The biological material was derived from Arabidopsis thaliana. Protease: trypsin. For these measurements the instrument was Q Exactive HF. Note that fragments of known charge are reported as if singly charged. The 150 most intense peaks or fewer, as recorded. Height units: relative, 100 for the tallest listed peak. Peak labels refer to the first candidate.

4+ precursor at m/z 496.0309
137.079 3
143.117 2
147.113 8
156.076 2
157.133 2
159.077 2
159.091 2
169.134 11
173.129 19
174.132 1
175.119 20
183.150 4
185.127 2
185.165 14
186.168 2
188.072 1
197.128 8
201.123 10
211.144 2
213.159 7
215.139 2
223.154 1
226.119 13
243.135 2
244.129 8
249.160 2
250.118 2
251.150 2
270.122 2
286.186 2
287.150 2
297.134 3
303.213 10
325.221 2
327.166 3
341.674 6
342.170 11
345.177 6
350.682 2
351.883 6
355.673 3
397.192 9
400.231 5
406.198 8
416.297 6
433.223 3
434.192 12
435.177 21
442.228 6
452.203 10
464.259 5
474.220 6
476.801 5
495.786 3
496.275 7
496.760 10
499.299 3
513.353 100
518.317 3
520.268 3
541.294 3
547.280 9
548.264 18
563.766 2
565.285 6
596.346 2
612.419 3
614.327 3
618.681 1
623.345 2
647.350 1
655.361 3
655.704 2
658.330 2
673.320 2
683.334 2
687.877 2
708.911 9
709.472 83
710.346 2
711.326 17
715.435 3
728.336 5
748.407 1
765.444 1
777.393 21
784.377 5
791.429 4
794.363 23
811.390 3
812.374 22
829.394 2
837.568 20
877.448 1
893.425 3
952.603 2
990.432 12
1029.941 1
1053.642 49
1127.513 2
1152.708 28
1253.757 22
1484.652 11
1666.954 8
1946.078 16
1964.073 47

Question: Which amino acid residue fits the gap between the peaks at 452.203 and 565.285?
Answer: Subtraction gives 113.082, which matches the residue mass of leucine or isoleucine (L/I) (113.084).

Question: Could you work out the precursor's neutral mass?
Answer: It is 1980.094 Da, since (m/z − 1.00728) × 4 gives that value.

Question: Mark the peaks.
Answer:
mz,ion
175.119,y1
303.213,y2
416.297,y3
513.353,y4
612.419,y5
709.472,y6
837.568,y7
952.603,y8
476.801,y8^2+
1053.642,y9
351.883,y9^3+
1152.708,y10
1253.757,y11
708.911,y12^2+
765.444,y13^2+
1666.954,y14
452.203,b3
565.285,b4
829.394,b6
286.186,y2-17
518.317,y9-18^2+
297.134,b2-18
434.192,b3-18
435.177,b3-17
547.280,b4-18
548.264,b4-17
710.346,b5-18
711.326,b5-17
355.673,b5-18^2+
811.390,b6-18
812.374,b6-17
406.198,b6-18^2+
1127.513,b9-17
563.766,b9-18^2+
287.150,a2
169.134,internal PV-28
173.129,internal TV-28
183.150,internal PI-28
197.128,internal PV
201.123,internal TV
211.144,internal PI
223.154,internal HL-28
244.129,internal DK
251.150,internal HL
325.221,internal KPV
327.166,internal TDK-18
345.177,internal TDK
442.228,internal TDKP
159.091,Imm-W
174.132,internal TV-28 M+1

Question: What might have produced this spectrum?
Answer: QWHLYTVTDKPVPIKR - confident, 99%

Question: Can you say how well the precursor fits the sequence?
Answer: We calculate m/z 496.0309, so the error is 0.0 ppm.